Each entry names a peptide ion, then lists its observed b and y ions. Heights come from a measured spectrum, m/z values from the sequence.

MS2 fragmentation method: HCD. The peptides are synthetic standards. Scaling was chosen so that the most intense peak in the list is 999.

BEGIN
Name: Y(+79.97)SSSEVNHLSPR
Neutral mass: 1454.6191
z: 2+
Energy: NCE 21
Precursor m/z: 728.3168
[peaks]
- 272.172; 979 <y(2)>
- 359.204; 999 <y(3)>
- 472.288; 330 <y(4)>
- 519.770; 140 <y(9)(2+)>
- 563.286; 529 <y(10)(2+)>
- 606.802; 130 <y(11)(2+)>
- 609.347; 360 <y(5)>
- 634.176; 130 <b(5)>
- 723.390; 529 <y(6)>
- 733.244; 160 <b(6)>
- 822.458; 430 <y(7)>
- 847.287; 120 <b(7)>
- 984.346; 370 <b(8)>
- 1097.430; 819 <b(9)>
- 1125.565; 150 <y(10)>
- 1184.462; 529 <b(10)>
END

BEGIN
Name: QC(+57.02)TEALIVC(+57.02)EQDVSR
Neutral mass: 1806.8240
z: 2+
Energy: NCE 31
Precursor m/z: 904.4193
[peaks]
- 175.119; 50 <y(1)>
- 262.151; 70 <y(2)>
- 289.096; 170 <b(2)>
- 361.219; 100 <y(3)>
- 390.144; 50 <b(3)>
- 476.246; 50 <y(4)>
- 519.187; 60 <b(4)>
- 590.224; 80 <b(5)>
- 604.305; 80 <y(5)>
- 703.308; 100 <b(6)>
- 733.348; 90 <y(6)>
- 816.392; 50 <b(7)>
- 893.378; 569 <y(7)>
- 992.447; 999 <y(8)>
- 1105.531; 749 <y(9)>
- 1218.615; 430 <y(10)>
- 1289.652; 240 <y(11)>
- 1418.694; 110 <y(12)>
- 1519.742; 210 <y(13)>
END

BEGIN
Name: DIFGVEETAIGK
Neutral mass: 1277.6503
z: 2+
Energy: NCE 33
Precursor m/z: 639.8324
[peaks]
- 147.113; 100 <y(1)>
- 204.134; 420 <y(2)>
- 229.118; 589 <b(2)>
- 317.218; 250 <y(3)>
- 376.187; 80 <b(3)>
- 388.255; 140 <y(4)>
- 423.732; 30 <y(8)(2+)>
- 433.208; 260 <b(4)>
- 489.303; 200 <y(5)>
- 525.777; 100 <y(10)(2+)>
- 532.277; 20 <b(5)>
- 618.346; 240 <y(6)>
- 747.388; 839 <y(7)>
- 846.457; 300 <y(8)>
- 903.478; 999 <y(9)>
- 1050.547; 549 <y(10)>
END

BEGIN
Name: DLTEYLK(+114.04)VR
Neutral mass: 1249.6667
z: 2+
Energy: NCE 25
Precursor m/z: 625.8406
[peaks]
- 175.119; 170 <y(1)>
- 229.118; 440 <b(2)>
- 274.187; 250 <y(2)>
- 330.166; 260 <b(3)>
- 396.740; 70 <y(5)(2+)>
- 459.209; 190 <b(4)>
- 461.261; 30 <y(6)(2+)>
- 511.785; 759 <y(7)(2+)>
- 516.325; 549 <y(3)>
- 568.327; 50 <y(8)(2+)>
- 622.272; 200 <b(5)>
- 629.409; 679 <y(4)>
- 735.356; 90 <b(6)>
- 792.473; 999 <y(5)>
- 921.515; 679 <y(6)>
- 977.494; 80 <b(7)>
- 1022.563; 729 <y(7)>
- 1076.562; 60 <b(8)>
END

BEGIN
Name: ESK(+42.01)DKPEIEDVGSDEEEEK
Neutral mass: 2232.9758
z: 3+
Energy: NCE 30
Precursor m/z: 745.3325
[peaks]
- 147.113; 40 <y(1)>
- 217.082; 30 <b(2)>
- 276.155; 60 <y(2)>
- 387.187; 90 <b(3)>
- 405.198; 60 <y(3)>
- 502.214; 40 <b(4)>
- 511.220; 30 <y(9)(2+)>
- 534.241; 70 <y(4)>
- 607.283; 60 <b(10)(2+)>
- 630.309; 20 <b(5)>
- 663.283; 100 <y(5)>
- 727.362; 30 <b(6)>
- 778.310; 130 <y(6)>
- 802.844; 30 <y(14)(2+)>
- 856.405; 60 <b(7)>
- 865.342; 230 <y(7)>
- 866.892; 30 <y(15)(2+)>
- 922.364; 999 <y(8)>
- 969.489; 40 <b(8)>
- 1009.458; 40 <y(17)(2+)>
- 1021.432; 150 <y(9)>
- 1098.531; 20 <b(9)>
- 1136.459; 180 <y(10)>
- 1213.558; 110 <b(10)>
- 1265.502; 70 <y(11)>
END